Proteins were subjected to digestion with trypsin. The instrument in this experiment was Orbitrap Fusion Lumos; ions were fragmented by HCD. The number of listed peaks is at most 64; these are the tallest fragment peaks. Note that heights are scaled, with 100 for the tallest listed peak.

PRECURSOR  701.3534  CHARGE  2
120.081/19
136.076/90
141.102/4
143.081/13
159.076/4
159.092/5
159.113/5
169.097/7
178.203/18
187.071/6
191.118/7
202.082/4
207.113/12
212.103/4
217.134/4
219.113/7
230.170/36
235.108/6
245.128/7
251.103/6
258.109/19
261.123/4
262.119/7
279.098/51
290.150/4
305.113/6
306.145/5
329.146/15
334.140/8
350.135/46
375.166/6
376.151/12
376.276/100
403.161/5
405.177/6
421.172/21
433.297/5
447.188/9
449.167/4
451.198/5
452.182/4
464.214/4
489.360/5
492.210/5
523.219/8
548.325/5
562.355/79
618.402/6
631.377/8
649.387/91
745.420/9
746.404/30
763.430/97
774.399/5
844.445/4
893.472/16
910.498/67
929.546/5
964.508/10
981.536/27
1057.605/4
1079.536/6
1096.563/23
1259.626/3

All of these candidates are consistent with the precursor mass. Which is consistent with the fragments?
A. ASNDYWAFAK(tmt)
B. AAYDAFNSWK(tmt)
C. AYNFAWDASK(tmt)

AAYDAFNSWK(tmt), option B. Ion types: b and y; matched: 2 for A, 12 for B and 2 for C.

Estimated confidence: 99%
Identified fragments: 120.081 = immonium F, 136.076 = immonium Y, 143.081 = b2, 159.076 = internal-DA-CO, 159.092 = immonium W, 187.071 = internal-DA, 191.118 = internal-AF-CO, 202.082 = internal-NS, 207.113 = internal-AY-CO, 219.113 = internal-AF, 230.170 = cleaved tag, 235.108 = internal-AY, 251.103 = internal-YD-CO, 262.119 = internal-FN, 279.098 = internal-YD, 306.145 = b3, 334.140 = internal-DAF, 350.135 = internal-AYD, 376.276 = y1, 403.161 = b4-H2O, 421.172 = b4, 464.214 = a5, 492.210 = b5, 562.355 = y2, 631.377 = y3-H2O, 649.387 = y3, 745.420 = y4-H2O, 746.404 = y4-NH3, 763.430 = y4, 893.472 = y5-NH3, 910.498 = y5, 964.508 = y6-NH3, 981.536 = y6, 1079.536 = y7-NH3, 1096.563 = y7, 1259.626 = y8